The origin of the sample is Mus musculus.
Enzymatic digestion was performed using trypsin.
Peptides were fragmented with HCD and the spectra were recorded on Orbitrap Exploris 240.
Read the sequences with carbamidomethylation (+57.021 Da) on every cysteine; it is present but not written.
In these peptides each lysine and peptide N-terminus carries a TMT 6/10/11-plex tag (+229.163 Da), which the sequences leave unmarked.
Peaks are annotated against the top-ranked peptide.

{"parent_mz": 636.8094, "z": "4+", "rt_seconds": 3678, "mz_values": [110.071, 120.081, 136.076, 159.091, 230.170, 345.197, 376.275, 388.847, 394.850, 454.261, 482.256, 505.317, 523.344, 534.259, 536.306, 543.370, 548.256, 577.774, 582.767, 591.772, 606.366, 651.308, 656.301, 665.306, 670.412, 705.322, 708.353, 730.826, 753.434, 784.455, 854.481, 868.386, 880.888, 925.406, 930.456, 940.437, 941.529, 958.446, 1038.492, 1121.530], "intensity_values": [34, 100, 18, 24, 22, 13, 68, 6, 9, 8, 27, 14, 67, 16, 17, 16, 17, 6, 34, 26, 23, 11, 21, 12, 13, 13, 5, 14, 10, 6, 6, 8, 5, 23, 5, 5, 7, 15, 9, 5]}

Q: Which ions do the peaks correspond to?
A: {"y1 +K": 376.275, "y2 +F": 523.344, "y3 +F": 670.412, "y4 +N": 784.455, "b1 +D": 345.197, "b2 +H": 482.256, "b4 +PE": 708.353, "b6 +SY": 958.446, "b7^2 +H": 548.256, "b8^2 +S": 591.772, "b8^3": 394.850, "b9^2 +F": 665.306, "b10^2 +M": 730.826, "b12^2 +WN": 880.888, "b6-H2O": 940.437, "b8-H2O^2": 582.767, "b9-H2O^2": 656.301, "a2": 454.261, "a6": 930.456, "immonium H": 110.071, "immonium F": 120.081, "immonium Y": 136.076, "immonium W": 159.091, "tag ion": 230.170}

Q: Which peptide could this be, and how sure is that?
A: DHPESYHSFMWNNFFK 99%

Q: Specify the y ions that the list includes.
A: y1, y2, y3 and y4.